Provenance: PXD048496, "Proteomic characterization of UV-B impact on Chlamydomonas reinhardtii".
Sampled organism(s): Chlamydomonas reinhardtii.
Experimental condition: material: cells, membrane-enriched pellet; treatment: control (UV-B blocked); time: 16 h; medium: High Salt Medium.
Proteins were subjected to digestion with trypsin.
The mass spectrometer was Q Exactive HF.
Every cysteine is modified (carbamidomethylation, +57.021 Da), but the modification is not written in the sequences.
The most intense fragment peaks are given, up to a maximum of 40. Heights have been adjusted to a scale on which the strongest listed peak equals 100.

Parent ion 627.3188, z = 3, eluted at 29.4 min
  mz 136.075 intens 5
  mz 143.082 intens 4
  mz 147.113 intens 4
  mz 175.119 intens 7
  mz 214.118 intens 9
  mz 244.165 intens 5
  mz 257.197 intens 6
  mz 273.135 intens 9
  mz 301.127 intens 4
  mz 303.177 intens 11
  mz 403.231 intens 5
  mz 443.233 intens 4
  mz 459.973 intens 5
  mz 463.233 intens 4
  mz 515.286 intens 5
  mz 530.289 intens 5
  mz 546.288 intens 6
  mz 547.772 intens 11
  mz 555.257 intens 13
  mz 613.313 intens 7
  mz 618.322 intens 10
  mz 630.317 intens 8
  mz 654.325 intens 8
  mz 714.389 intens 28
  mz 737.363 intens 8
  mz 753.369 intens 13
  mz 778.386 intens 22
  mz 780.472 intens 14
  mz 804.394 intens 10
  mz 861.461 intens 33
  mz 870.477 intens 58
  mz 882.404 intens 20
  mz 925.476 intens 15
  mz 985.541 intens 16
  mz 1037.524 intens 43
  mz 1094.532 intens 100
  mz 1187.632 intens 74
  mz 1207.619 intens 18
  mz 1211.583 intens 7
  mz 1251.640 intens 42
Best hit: NWTGTIIGPANTVHDQR, 0.99
PTMs: none
Elemental formula: C81H126N26O26
Theoretical neutral mass: 1878.9337 Da
Precursor mass error: +0.5 ppm
Bond coverage: 8 of 16
Explained peaks:
| m/z | ion |
|---|---|
| 175.12 | y1 +R |
| 303.18 | y2 +Q |
| 555.26 | y4 +HD |
| 654.33 | y5 +V |
| 1037.52 | y9 |
| 1094.53 | y10 +G |
| 547.77 | y10++ |
| 1207.62 | y11 +I |
| 301.13 | b2 +NW |
| 737.36 | y6-H2O |
| 273.14 | a2 |